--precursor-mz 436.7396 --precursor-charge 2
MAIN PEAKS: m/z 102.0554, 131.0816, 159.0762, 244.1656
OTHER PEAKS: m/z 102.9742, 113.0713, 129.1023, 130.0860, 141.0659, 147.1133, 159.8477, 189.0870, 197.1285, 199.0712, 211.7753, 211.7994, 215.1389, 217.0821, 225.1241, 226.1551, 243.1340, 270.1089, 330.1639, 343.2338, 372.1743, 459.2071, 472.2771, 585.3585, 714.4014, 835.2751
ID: ASELEVPK
Posterior probability: 0.99
Theoretical neutral mass: 871.4651 Da
Matched intensity: 90%
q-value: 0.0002
Protein match: Trigger factor (tig, Q0KBK5)
Residues: 309-316
Neutral mass: 871.465 Da
Marked peaks: 244.17 = y2; 131.08 = a2; 102.06 = Imm-E; 159.08 = b2; 147.11 = y1; 129.10 = y1-H2O; 141.07 = b2-H2O; 243.13 = internal EL; 189.09 = internal SE-CO; 217.08 = internal SE; 226.16 = y2-H2O; 585.36 = y5; 270.11 = b3-H2O; 343.23 = y3; 197.13 = internal VP; 372.17 = internal ELE; 199.07 = internal SE-H2O; 130.09 = y1-NH3; 225.12 = internal EL-H2O; 459.21 = internal SELE; 714.40 = y6; 215.14 = internal EL-CO; 330.16 = internal SEL; 472.28 = y4

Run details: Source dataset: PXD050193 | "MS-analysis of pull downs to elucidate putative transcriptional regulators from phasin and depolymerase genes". Taxon: Cupriavidus necator H16. The sample: strain: Re2058/pCB113 (derived from H16); material: promoter pull-down eluate from crude protein extract; medium: mineral salts medium with canola oil and urea; treatment: promoter DNA pull-down. Protease used: trypsin. Instrument: Q Exactive HF. Multiply charged fragments may be listed at their singly charged m/z, since the data were charge-deconvoluted.